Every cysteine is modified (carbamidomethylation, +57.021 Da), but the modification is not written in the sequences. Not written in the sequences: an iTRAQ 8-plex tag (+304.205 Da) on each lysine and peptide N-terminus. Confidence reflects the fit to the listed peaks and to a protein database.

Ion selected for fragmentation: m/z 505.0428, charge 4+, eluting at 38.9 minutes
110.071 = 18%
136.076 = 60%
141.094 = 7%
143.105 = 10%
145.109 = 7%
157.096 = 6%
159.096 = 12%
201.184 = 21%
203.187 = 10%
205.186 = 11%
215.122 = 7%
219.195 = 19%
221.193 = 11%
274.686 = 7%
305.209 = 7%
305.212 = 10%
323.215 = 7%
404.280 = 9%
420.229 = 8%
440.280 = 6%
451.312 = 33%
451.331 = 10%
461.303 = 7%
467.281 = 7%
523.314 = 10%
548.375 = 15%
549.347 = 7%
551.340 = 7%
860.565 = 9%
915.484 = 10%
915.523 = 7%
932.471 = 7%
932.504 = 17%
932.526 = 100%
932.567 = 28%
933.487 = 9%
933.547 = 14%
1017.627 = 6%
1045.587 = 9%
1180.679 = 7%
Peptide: RLWGDIYFNPK, very likely
PTMs: only the fixed ones | Formula: C82[13C]14H145N23[15N]2O22 | Theoretical neutral mass: 2016.1406 Da | Precursor mass error: +0.7 ppm | Protein's organism: Felis catus | Order not shown by the fragments: R1-D5, Y7-N9
Peak labels:
- 932.526: b5
- 136.076: imm(Y)
- 451.312: y1
- 548.375: y2
- 915.484: b5-NH3
- 305.212: tag ion
- 523.314: b6++
- 274.686: y2++

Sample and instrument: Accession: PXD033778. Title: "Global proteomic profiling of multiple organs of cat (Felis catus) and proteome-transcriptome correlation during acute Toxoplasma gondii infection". Sample species: Felis catus. The digest was prepared with trypsin. The mass spectrometer was TripleTOF 5600.